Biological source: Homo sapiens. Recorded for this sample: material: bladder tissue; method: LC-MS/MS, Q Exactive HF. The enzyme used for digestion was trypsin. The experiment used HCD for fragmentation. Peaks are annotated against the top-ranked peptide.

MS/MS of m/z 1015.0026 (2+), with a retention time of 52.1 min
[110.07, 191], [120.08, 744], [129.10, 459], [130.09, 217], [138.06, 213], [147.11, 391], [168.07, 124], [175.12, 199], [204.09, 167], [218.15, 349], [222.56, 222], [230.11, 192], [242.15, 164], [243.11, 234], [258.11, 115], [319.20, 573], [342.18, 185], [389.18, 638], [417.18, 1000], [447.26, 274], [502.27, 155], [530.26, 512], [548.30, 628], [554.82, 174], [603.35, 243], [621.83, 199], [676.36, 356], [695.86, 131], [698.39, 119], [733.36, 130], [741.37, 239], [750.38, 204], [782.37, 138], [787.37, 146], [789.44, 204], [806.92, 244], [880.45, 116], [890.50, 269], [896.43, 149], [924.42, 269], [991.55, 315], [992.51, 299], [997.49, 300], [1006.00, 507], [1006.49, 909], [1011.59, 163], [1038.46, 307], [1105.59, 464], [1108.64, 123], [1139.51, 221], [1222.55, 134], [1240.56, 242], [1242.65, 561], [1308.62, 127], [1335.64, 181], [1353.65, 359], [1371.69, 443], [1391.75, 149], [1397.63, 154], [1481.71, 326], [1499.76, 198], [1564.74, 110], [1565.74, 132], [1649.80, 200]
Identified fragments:
147.11 y1
218.15 y2
319.20 y3
447.26 y4
548.30 y5
676.36 y6
789.44 y7
890.50 y8
991.55 y9
1105.59 y10
1242.65 y11
621.83 y11++
1371.69 y12
1499.76 y13
750.38 y13++
806.92 y14++
880.45 y15++
417.18 b4
530.26 b5
787.37 b7
924.42 b8
1038.46 b9
1139.51 b10
1240.56 b11
1353.65 b12
1481.71 b13
129.10 y1-H2O
130.09 y1-NH3
741.37 y13-H2O++
1222.55 b11-H2O
1335.64 b12-H2O
1564.74 b14-H2O
1565.74 b14-NH3
389.18 a4
502.27 a5
896.43 a8
1006.00 prec-H2O++
1006.49 prec-NH3++
230.11 int. QT
242.15 int. LQ
258.11 int. QE
110.07 H immonium
120.08 F immonium
Shortlist:
* [Gln->pyro-Glu]-QSAFLQEHNTTLQTQTAK (99%)
Modified residues: cyclisation to pyroglutamate on the N-terminus
Calculated monoisotopic mass: 2027.9912 Da
Precursor error: -0.3 ppm
Share of listed intensity explained: 79%
From protein: Protein Daple (CCDC88C, Q9P219)
Position in protein: 1100-1117
Neutral mass: 2027.991 Da
Stretches of unproven order: Q1-A3